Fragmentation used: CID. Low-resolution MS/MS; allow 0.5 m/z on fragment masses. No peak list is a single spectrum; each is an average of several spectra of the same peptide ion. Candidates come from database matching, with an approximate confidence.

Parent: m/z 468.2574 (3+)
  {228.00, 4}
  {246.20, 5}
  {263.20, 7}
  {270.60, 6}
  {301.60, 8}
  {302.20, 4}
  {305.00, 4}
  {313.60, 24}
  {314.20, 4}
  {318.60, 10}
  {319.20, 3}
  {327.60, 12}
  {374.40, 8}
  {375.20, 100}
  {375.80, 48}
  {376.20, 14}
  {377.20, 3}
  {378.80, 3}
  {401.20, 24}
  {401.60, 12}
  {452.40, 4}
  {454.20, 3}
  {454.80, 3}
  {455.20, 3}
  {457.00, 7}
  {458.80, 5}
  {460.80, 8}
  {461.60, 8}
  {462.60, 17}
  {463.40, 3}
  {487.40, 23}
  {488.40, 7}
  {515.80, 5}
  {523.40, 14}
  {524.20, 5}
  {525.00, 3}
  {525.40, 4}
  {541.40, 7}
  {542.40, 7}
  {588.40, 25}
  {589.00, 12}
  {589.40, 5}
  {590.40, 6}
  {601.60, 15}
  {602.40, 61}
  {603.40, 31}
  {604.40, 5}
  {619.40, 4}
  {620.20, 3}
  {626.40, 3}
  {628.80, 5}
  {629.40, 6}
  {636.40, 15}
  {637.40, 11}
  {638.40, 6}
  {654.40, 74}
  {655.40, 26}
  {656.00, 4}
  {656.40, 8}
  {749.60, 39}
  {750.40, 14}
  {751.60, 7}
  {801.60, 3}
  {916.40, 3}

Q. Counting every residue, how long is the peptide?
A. 12 amino acid residues.

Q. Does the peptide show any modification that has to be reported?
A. None.

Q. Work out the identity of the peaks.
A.
m/z 246.20: y2 +VK
m/z 374.40: y3 +Q
m/z 487.40: y4 +I
m/z 602.40: y5 +D
m/z 749.60: y6 +F
m/z 375.20: y6^2
m/z 588.40: y10^2
m/z 454.20: b4
m/z 541.40: b5 +S
m/z 654.40: b6 +I
m/z 327.60: b6^2
m/z 801.60: b7 +F
m/z 401.20: b7^2
m/z 916.40: b8 +D
m/z 523.40: b5-18
m/z 636.40: b6-18 or y11-18^2
m/z 462.60: precursor-18^3
m/z 488.40: y4 M+1
m/z 603.40: y5 M+1
m/z 655.40: b6 M+1
m/z 750.40: y6 M+1

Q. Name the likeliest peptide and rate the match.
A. INPESIFDIQVK [0.99]

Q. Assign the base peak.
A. m/z: 375.20 | Ion: y6^2 | Description: the last 6 residues (FDIQVK), charge 2+

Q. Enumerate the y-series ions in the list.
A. y2, y3, y4, y5, y6 and y10.